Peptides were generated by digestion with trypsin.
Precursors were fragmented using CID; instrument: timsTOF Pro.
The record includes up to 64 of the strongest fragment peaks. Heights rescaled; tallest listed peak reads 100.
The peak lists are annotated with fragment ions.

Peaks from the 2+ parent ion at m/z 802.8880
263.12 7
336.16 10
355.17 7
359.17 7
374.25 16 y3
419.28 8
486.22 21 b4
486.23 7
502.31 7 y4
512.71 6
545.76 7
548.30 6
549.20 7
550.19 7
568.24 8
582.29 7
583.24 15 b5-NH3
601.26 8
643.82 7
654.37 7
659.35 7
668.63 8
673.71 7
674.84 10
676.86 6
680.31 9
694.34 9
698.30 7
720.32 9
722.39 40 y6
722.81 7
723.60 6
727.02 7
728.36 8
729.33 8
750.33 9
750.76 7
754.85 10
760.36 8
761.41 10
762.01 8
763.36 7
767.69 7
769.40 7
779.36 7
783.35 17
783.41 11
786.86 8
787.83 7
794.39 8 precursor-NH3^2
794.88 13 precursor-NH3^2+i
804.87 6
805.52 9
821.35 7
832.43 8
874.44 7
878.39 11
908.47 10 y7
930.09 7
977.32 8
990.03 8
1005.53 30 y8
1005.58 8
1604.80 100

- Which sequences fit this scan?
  {"WANNNPWGYQNKL": "99%"}

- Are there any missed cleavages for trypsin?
  1; cleavage was missed after K12.